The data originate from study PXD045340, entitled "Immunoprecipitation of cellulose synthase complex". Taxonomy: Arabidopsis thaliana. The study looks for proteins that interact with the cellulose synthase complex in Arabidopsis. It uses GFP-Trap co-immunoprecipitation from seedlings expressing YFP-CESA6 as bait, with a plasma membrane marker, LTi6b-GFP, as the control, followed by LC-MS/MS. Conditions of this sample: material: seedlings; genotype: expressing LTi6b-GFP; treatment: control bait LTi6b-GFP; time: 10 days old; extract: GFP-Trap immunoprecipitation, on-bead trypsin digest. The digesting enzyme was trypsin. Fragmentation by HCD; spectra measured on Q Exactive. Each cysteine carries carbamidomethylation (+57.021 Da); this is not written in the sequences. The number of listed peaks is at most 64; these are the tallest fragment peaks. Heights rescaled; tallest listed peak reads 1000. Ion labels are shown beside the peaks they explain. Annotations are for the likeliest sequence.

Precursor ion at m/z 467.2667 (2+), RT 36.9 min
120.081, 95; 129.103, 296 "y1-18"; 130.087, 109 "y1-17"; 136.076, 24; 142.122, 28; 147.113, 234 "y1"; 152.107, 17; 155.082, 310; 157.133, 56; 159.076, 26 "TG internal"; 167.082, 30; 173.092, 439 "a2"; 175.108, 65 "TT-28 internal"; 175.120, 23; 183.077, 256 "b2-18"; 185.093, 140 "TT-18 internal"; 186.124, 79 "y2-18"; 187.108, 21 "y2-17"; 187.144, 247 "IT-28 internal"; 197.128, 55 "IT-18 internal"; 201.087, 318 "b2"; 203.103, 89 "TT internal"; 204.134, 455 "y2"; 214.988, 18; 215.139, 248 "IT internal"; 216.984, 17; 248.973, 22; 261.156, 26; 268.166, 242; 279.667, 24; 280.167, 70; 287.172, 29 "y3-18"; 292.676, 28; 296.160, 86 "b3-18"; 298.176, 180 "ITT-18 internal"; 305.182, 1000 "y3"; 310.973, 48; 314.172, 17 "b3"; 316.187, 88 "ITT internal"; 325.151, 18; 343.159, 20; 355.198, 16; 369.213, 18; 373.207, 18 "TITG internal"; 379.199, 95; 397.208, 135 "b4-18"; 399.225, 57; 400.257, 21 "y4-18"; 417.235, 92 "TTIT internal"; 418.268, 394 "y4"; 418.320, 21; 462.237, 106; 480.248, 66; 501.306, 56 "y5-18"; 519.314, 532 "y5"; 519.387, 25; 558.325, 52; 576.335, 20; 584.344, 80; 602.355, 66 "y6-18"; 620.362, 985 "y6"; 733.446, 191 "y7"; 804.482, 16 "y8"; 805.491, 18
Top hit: EAITTITGK - 99%
PTMs: none
Theoretical neutral mass: 932.5179 Da
Precursor error: +1.1 ppm
Explained intensity: 81%
Backbone bonds with an ion: 8 of 8
Taxon: Arabidopsis thaliana
Stretches of unproven order: none